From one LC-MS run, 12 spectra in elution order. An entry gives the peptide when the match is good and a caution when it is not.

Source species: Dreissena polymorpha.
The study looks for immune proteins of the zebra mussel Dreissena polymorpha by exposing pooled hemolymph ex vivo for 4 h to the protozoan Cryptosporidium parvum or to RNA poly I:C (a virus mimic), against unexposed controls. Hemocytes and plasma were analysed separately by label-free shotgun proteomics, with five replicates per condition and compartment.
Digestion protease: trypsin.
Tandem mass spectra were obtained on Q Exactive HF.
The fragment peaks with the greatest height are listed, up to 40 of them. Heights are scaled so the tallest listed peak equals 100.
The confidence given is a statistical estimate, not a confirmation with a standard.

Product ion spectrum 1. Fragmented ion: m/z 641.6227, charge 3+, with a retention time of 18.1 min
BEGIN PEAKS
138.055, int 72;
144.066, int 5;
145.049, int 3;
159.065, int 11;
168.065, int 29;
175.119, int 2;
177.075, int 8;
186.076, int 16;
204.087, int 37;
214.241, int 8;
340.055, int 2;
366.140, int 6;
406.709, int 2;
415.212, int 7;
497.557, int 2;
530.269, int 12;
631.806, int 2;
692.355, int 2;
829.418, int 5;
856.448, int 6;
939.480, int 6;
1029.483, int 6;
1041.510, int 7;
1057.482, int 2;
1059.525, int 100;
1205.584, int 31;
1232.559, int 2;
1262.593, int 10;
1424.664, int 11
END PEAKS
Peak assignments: nothing assigned
First choice: no confident match

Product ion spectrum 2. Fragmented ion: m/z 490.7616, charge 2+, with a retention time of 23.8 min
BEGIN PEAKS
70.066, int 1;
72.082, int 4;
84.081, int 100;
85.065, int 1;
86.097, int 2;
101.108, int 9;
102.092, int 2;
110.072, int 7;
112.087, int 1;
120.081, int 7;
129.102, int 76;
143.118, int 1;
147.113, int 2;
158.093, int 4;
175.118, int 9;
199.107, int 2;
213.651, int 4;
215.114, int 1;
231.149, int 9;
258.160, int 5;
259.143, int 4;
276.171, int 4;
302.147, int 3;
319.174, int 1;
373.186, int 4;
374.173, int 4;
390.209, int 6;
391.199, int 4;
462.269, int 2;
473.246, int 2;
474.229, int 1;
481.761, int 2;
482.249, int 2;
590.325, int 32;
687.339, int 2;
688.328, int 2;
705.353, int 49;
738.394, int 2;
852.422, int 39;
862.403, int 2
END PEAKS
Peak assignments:
- Imm-K-17, 84.081
- y7, 705.353
- y8, 852.422
- y6, 590.325
- a1, 101.108
- y1, 175.118
- Imm-F, 120.081
- y4, 390.209
- b2-18, 258.160
- b3, 391.199
- Imm-V, 72.082
- b3-18, 373.186
- b2, 276.171
- b2-17, 259.143
- y1-17, 158.093
- b3-17, 374.173
- y3-17, 302.147
- precursor-17^2+, 482.249
- precursor-18^2+, 481.761
- y7-17, 688.328
- y7-18, 687.339
- y3, 319.174
- Imm-R-17, 112.087
- y2-17, 215.114
- y5-17, 474.229
First choice: KFDVTASGR (prob. 75%)

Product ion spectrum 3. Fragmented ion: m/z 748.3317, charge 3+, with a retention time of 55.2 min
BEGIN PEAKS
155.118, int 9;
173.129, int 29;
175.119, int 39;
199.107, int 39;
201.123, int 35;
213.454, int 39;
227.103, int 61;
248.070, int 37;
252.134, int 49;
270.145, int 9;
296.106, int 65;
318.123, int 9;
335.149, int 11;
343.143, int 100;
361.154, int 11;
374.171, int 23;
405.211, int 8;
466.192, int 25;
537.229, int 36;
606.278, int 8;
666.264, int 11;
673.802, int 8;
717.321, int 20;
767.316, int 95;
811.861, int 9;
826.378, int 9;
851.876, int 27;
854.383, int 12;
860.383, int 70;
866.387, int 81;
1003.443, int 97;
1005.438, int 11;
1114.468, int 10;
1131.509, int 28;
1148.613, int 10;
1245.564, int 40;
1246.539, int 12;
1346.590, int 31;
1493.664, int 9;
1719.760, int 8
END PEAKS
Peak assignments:
- b3-18, 343.143
- y8, 1003.443
- y6, 767.316
- y7, 866.387
- y14^2+, 860.383
- int. PE, 227.103
- y10, 1245.564
- y1, 175.119
- int. PE-28, 199.107
- int. SC[Carbamidomethyl], 248.070
- y4, 537.229
- b2, 201.123
- y11, 1346.590
- a2, 173.129
- y9, 1131.509
- y14-17^2+, 851.876
- y3, 466.192
- int. PEF, 374.171
- int. PEFTNQ, 717.321
- y2, 335.149
- b3, 361.154
- y5, 666.264
- y9-17, 1114.468
- y2-17, 318.123
- y12, 1493.664
- y13^2+, 811.861
- y11^2+, 673.802
- y14, 1719.760
First choice: LSC[Carbamidomethyl]YPEFTNQHVTEAMC[Carbamidomethyl]R (prob. 75%)

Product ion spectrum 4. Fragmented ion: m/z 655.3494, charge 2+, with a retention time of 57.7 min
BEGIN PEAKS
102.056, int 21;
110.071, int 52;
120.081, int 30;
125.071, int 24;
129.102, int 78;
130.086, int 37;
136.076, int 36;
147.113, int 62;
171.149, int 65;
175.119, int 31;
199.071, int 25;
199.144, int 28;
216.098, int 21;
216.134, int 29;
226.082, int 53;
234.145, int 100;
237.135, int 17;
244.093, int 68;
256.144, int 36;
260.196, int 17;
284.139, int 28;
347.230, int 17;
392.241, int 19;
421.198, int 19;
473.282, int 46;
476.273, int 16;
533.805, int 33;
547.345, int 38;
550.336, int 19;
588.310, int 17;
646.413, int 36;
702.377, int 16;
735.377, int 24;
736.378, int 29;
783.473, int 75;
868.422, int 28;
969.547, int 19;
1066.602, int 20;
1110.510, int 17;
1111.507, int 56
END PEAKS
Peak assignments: nothing assigned
First choice: not identified

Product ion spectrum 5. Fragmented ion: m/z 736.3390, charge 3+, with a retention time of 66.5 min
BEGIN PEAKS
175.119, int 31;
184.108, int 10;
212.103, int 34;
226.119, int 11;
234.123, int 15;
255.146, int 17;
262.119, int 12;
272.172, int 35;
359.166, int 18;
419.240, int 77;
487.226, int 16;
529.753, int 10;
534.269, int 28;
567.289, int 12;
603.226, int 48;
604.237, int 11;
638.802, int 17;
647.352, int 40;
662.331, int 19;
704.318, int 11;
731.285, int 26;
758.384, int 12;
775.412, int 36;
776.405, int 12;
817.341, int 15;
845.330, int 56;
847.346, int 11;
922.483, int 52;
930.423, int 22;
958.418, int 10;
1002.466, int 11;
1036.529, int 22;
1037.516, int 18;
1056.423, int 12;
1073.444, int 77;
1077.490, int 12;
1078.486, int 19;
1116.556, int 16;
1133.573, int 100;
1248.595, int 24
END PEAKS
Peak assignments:
- y9, 1133.573
- y3, 419.240
- b9, 1073.444
- b7, 845.330
- y7, 922.483
- b5, 603.226
- y5, 647.352
- y6, 775.412
- y2, 272.172
- int. PN, 212.103
- y1, 175.119
- y4, 534.269
- b6, 731.285
- y10, 1248.595
- y8, 1036.529
- a8, 930.423
- y2-17, 255.146
- y9-17, 1116.556
- int. NF-28, 234.123
- a7, 817.341
- b9-17, 1056.423
- int. NF, 262.119
- y9^2+, 567.289
- y6-17, 758.384
- b8, 958.418
- int. PN-28, 184.108
First choice: GRNC[Carbamidomethyl]DQNIDPNFQLDFPR picked at isotope +1 (prob. 99%)

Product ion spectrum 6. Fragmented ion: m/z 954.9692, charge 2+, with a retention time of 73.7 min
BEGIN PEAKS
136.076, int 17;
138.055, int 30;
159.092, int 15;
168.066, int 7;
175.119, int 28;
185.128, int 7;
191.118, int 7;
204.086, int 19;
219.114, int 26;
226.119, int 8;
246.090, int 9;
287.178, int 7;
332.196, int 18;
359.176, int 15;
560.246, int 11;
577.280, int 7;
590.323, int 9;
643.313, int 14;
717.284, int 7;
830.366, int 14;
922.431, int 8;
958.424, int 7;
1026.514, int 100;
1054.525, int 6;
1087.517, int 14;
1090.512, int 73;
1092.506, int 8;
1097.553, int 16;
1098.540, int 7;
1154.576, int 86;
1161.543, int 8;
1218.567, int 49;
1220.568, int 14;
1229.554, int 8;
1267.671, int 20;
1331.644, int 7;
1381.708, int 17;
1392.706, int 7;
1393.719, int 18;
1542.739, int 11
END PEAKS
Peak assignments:
- y10-64, 1026.514
- y12-64, 1154.576
- y10, 1090.512
- y12, 1218.567
- y1, 175.119
- b2, 219.114
- b3, 332.196
- y11-64, 1097.553
- int. IMN, 359.176
- b5-17, 560.246
- int. GAP, 226.119
- y11, 1161.543
- y8, 922.431
- b5, 577.280
- a2, 191.118
- y13, 1331.644
First choice: FAIMNIGAPAC[Carbamidomethyl]GM[Oxidation]NAVVR picked at isotope +1 (prob. 90%)

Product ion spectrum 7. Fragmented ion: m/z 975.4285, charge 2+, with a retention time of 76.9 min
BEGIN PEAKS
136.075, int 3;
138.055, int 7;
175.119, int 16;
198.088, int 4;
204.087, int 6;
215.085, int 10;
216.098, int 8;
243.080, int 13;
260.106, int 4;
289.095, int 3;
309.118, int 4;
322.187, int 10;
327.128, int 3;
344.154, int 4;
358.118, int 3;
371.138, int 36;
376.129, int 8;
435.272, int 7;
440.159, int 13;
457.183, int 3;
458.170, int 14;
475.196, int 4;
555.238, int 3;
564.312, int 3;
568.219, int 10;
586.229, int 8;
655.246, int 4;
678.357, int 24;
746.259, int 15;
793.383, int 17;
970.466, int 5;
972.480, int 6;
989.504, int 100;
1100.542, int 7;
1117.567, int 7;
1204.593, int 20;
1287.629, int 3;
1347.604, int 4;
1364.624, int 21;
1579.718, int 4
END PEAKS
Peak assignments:
- b3-17, 371.138
- y1, 175.119
- b6-17, 746.259
- b4-17, 458.170
- y2, 322.187
- int. SQC[Carbamidomethyl], 376.129
- b5-17, 586.229
- y3, 435.272
- y9, 1100.542
- y8, 972.480
- b2, 260.106
- y11, 1347.604
- int. QSQ, 344.154
- b4, 475.196
- b4-18, 457.183
- int. SQC[Carbamidomethyl]-18, 358.118
- y4, 564.312
First choice: C[Carbamidomethyl]VQSQC[Carbamidomethyl]SQPVD[Dehydrated]DELFR (prob. 45%); alternatively C[Carbamidomethyl]VQSQC[Carbamidomethyl]SQPVDD[Dehydrated]ELFR (prob. 45%)
The doubt is over which residue is modified.

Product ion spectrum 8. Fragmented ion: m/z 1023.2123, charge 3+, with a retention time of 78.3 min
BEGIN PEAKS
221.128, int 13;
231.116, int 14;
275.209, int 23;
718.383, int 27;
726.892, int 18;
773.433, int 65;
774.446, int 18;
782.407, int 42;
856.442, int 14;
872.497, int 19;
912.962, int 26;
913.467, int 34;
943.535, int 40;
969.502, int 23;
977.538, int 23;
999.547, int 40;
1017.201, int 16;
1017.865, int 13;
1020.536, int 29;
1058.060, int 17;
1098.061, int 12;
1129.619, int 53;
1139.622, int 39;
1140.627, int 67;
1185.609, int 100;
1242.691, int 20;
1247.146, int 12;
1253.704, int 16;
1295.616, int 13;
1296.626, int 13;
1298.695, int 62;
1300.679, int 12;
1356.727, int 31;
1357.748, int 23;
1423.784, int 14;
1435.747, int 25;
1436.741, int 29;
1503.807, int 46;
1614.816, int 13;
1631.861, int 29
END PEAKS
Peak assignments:
- b11, 1185.609
- y6, 773.433
- b12, 1298.695
- y9, 1129.619
- y12, 1503.807
- b14^2+, 782.407
- y8, 943.535
- b9, 999.547
- b16^2+ iso1, 913.467
- y11, 1356.727
- y13, 1631.861
- b13 iso1, 1436.741
- b13^2+, 718.383
- b16^2+, 912.962
- b13, 1435.747
- b17^2+, 969.502
- y10, 1242.691
- y7, 872.497
- precursor-17^3+, 1017.201
- y13-17, 1614.816
- b19^2+, 1098.061
First choice: TARLEVLTDADLHQFNLWAVPRPEFK picked at isotope +1 (prob. 90%)

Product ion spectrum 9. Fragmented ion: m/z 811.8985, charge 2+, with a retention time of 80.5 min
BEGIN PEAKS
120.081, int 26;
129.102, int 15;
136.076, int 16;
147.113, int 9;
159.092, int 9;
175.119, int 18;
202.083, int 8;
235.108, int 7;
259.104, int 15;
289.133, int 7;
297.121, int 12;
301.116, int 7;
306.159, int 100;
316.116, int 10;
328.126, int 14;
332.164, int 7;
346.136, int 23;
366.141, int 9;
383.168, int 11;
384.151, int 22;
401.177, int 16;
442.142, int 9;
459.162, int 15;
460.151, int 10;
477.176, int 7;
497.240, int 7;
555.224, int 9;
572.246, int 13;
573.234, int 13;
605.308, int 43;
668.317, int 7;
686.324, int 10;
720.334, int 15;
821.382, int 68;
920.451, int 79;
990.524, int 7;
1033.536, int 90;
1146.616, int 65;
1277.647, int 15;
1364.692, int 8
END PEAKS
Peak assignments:
- y9, 1033.536
- y8, 920.451
- y7, 821.382
- y10, 1146.616
- y5, 605.308
- b4, 346.136
- y1, 175.119
- b3, 259.104
- y6, 720.334
- b5-18, 459.162
- b4-18, 328.126
- b6-18, 572.246
- b6-17, 573.234
- b7-17, 686.324
- b5-17, 460.151
- y12, 1364.692
- int. NS, 202.083
- b5, 477.176
- int. SML, 332.164
First choice: SGNSMLLVTDP[Oxidation]LGM[Oxidation]R (prob. 70%)

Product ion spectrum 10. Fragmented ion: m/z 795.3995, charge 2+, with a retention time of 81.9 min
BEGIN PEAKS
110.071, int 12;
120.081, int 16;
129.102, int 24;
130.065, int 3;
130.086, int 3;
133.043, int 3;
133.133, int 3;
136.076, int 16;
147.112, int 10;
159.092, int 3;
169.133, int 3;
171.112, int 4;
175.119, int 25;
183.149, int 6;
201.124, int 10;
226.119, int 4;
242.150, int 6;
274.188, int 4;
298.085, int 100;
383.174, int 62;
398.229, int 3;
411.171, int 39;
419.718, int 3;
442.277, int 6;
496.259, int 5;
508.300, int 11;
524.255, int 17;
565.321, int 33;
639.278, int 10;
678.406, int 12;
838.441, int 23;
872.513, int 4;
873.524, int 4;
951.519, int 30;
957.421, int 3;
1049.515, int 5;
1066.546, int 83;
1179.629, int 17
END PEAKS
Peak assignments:
- b3, 298.085
- y9, 1066.546
- a4, 383.174
- b4, 411.171
- y5, 565.321
- y8, 951.519
- y1, 175.119
- y7, 838.441
- b5, 524.255
- y10, 1179.629
- y6, 678.406
- Imm-H, 110.071
- y4, 508.300
- b6, 639.278
- a5, 496.259
- y9-17, 1049.515
- int. LG, 171.112
- y2, 274.188
- Imm-C(cam), 133.043
- y7^2+, 419.718
First choice: C[Pyro-carbamidomethyl]GPLIDLC[Carbamidomethyl]LGPHVR (prob. 70%)

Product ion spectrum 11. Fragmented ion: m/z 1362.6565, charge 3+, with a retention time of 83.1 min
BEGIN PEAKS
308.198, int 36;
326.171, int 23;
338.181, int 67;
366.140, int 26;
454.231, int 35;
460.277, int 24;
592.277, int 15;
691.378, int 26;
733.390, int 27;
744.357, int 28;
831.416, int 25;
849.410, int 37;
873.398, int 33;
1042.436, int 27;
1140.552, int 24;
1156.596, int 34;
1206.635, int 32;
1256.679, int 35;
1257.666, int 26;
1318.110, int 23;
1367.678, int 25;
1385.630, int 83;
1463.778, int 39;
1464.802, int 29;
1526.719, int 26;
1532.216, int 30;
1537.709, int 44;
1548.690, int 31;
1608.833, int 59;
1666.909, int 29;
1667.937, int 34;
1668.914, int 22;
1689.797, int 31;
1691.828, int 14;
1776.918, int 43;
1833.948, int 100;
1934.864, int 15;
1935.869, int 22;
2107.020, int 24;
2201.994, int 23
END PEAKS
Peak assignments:
- b8, 873.398
- b16, 1689.797
- b7, 744.357
- b15, 1526.719
- b11, 1140.552
First choice: TMHGGFLEGPISEGIYPFVSEVN[Deamidated]C[Carbamidomethyl]DYRLGNANRLNR picked at isotope +2 (prob. 15%); alternatively TMHGGFLEGPISEGIYPFVSEVNC[Carbamidomethyl]DYRLGN[Deamidated]ANRLNR picked at isotope +2 (prob. 15%); alternatively TMHGGFLEGPISEGIYPFVSEVNC[Carbamidomethyl]DYRLGNAN[Deamidated]RLNR picked at isotope +2 (prob. 10%); alternatively TMHGGFLEGPISEGIYPFVSEVNC[Carbamidomethyl]DYRLGNANRLNR picked at isotope +3 (prob. 10%)
The 1 Da shift has two readings: isotope or deamidation.

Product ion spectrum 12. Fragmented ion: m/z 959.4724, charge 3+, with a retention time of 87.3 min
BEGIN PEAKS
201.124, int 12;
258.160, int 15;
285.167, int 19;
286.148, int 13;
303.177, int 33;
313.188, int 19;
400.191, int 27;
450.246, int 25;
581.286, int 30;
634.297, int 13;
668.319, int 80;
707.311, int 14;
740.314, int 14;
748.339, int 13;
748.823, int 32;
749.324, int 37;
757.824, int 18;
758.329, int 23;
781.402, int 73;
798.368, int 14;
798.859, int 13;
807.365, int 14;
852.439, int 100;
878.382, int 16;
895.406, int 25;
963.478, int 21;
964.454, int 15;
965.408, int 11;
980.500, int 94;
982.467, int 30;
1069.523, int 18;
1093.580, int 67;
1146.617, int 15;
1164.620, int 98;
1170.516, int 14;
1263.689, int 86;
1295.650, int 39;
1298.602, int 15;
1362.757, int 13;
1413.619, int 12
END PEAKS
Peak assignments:
- y8, 852.439
- y11, 1164.620
- y9, 980.500
- y12, 1263.689
- y6, 668.319
- y7, 781.402
- y10, 1093.580
- b14-17^2+, 749.324
- y3, 303.177
- b14-18^2+, 748.823
- y5, 581.286
- b3, 400.191
- b8, 895.406
- y4, 450.246
- b14^2+ iso1, 758.329
- y9-17, 963.478
- b2, 285.167
- int. ALQ, 313.188
- b14^2+, 757.824
- b8-17, 878.382
- y11-18, 1146.617
- b15^2+, 807.365
- b13^2+, 707.311
- b11, 1170.516
- b5, 634.297
- y3-17, 286.148
- b7, 748.339
- y13, 1362.757
- int. TV, 201.124
- b9-17, 965.408
First choice: QRN[Deamidated]SFGGFSSTQDTVVALQALSMFGAR (prob. 85%); alternatively Q[Deamidated]RNSFGGFSSTQDTVVALQALSMFGAR (prob. 5%)
The doubt is over which residue is modified.